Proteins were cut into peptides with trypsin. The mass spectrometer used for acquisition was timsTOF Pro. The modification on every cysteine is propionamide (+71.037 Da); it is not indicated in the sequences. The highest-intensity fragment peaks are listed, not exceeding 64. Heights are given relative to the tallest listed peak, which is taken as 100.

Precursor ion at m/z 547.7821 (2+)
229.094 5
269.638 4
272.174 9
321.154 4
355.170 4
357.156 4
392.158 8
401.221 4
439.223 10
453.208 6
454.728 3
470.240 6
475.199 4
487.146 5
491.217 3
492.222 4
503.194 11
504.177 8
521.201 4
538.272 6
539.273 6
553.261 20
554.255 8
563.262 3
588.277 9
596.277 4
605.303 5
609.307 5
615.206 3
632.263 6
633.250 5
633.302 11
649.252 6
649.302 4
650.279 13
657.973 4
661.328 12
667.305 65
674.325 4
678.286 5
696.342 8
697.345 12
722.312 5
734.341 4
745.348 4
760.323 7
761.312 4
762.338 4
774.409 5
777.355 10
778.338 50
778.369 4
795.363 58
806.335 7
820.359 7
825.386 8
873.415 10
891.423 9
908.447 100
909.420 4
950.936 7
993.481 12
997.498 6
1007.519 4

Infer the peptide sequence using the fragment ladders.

Precursor: m/z 547.7821; charge: 2+; neutral mass: 1093.550 Da.

Stepping through the y ions from the C-terminus, beginning from water plus a proton (19.018):
y ion 439.223: +420.205 = unidentified residues
y ion 553.261: +114.038 = N
y ion 667.305: +114.044 = N
y ion 795.363: +128.058 = Q
y ion 908.447: +113.084 = L/I
y ion 1007.519: +99.072 = V
MH+ minus the last y ion: 87.04 = S

The steps fix SVLQNN<gap 420.205>, where a mass stands for residues that they leave open. L stands for leucine or isoleucine, which have the same mass.

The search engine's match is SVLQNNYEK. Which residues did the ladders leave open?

YEK weighs 420.201, for the gap of 420.205.
The peptide's calculated mass is 1093.540 Da.

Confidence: 0.99
Fragment annotation: 229.094 = internal NN | 392.158 = internal NNY | 439.223 = y(3)+ | 454.728 = y(7)++ | 521.201 = internal NNYE | 553.261 = y(4)+ | 650.279 = y(5)-NH3+ | 667.305 = y(5)+ | 777.355 = y(6)-H2O+ | 778.338 = y(6)-NH3+ | 795.363 = y(6)+ | 891.423 = y(7)-NH3+ | 908.447 = y(7)+ | 1007.519 = y(8)+